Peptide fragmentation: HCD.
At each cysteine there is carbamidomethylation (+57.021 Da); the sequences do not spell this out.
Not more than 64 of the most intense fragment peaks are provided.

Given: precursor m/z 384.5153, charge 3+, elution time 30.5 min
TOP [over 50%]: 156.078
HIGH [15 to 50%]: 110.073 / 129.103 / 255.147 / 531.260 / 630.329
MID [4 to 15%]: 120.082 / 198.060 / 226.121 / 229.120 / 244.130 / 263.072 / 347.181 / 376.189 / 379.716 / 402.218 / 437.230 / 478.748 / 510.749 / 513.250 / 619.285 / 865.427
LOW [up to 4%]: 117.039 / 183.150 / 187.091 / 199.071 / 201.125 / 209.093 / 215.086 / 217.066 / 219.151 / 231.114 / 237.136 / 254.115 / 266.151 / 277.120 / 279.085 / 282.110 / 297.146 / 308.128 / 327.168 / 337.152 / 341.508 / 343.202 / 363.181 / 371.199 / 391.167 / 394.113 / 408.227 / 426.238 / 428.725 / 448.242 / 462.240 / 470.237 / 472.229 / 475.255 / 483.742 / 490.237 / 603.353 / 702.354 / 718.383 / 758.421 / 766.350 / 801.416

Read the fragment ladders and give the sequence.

Precursor m/z = 384.5153, charge = 3+, neutral mass = 1150.524 Da.

y series, reading in from the C-terminus, initial value water plus a proton (19.018):
y1 156.078: +137.060 = H
y2 255.147: +99.069 = V
y3 402.218: +147.071 = F
y4 531.260: +129.042 = E
y5 630.329: +99.069 = V
y6 758.421: +128.092 = K
Subtract the last y ion from the whole peptide (MH+): 393.11 = a stretch that the mass alone does not identify

Take a proton (1.007) as the start and read the b series from the N-terminus:
b2 279.085: +278.078 = a gap consistent with D + Y, or M + M(+15.99)
b3 394.113: +115.028 = D

The steps fix (278.078 Da)DKVEFVH, where a mass stands for residues that they leave open.

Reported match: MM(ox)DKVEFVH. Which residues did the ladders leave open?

MM(ox) weighs 278.076, for the gap of 278.078.
Calculated mass 1150.515 Da; observed 1150.524 Da.

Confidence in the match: highly likely, 90%
Could also be: M(ox)MDKVEFVH [less likely, 5%]
Assigned peaks for the first candidate: 156.078: y_1, 255.147: y_2, 402.218: y_3, 531.260: y_4, 630.329: y_5, 758.421: y_6, 379.716: y_6^2, 437.230: y_7^2, 510.749: y_8^2, 279.085: b_2, 394.113: b_3, 237.136: y_2-18, 513.250: y_4-18, 371.199: y_6-17^2, 478.748: y_8-64^2, 215.086: b_2-64, 363.181: precursor-64^3, 201.125: int. VE-28, 229.120: int. VE, 244.130: int. DK, 263.072: int. M(ox)D, 277.120: int. EF, 343.202: int. DKV, 376.189: int. VEF, 391.167: int. M(ox)DK, 490.237: int. M(ox)DKV, 110.073: immonium H, 120.082: immonium F